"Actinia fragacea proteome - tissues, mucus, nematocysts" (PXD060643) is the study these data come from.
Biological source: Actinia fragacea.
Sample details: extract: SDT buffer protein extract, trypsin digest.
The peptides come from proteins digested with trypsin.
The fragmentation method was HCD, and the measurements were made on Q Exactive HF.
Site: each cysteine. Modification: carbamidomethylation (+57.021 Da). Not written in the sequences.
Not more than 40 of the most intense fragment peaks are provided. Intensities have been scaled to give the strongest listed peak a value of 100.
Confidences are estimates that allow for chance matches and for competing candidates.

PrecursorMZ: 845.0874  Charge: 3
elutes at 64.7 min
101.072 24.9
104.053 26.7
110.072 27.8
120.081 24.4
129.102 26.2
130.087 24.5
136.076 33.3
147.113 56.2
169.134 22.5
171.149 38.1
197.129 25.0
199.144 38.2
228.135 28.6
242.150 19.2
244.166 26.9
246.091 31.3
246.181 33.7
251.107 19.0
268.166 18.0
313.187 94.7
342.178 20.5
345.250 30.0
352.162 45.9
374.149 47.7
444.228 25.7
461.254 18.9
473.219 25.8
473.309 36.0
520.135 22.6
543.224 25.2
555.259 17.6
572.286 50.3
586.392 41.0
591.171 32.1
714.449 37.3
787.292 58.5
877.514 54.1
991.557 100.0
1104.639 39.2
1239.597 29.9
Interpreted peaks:
101.07 → Imm-Q
104.05 → Imm-M
129.10 → y1-H2O
130.09 → y1-NH3
136.08 → Imm-Y
147.11 → y1
169.13 → internal-PV-CO
171.15 → a2
197.13 → internal-PV
199.14 → b2
228.14 → internal-LN
242.15 → internal-QL
246.09 → internal-NM
246.18 → y2
268.17 → internal-PVA
313.19 → b3
345.25 → y3
374.15 → internal-NMQ
444.23 → b4
473.22 → internal-VNMQ
473.31 → y4
520.14 → internal-CDED
543.22 → internal-PVACD
555.26 → b5-NH3
572.29 → b5
586.39 → y5
714.45 → y6
877.51 → y7
991.56 → y8
1104.64 → y9
Candidate: VVNMQPVACDEDALNYQLQVVK
P(correct): 99%
Modified residues: only the fixed ones | Molecular formula: C109H177N29O36S2 | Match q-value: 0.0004 | Source protein: Nesprin-1-like (LOC116308019, A0A6P8J3K3) | Residues: 5063-5084 | Order not fixed by the main ion series: P6-A13